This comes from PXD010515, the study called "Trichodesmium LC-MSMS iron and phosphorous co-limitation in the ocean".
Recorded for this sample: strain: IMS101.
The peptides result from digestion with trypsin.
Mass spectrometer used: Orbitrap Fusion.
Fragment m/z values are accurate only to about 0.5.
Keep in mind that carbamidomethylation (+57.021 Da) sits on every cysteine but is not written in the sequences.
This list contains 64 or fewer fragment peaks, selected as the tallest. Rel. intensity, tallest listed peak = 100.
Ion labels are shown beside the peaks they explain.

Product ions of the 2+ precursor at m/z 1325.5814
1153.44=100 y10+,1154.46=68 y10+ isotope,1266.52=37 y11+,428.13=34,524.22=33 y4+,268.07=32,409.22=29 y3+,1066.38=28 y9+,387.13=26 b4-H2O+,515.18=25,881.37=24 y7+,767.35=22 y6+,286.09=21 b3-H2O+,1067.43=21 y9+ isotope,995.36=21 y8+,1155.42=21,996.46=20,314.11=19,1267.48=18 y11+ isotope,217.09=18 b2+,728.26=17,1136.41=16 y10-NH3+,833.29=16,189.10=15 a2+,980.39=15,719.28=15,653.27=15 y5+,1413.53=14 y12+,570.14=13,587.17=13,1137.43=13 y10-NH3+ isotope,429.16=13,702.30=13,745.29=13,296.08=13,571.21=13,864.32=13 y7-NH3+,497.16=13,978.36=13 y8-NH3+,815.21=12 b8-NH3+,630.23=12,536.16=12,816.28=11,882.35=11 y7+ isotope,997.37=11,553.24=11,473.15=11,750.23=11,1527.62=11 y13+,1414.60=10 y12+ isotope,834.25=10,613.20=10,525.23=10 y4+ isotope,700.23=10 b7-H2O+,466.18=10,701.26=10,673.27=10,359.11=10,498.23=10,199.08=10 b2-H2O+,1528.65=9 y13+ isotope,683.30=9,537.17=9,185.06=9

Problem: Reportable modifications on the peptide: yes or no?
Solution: No, none to report.

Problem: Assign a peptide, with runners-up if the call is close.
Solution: {"DTSTPSENSGFNFISANNNEDYVK": "99%"}

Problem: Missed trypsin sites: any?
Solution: None present.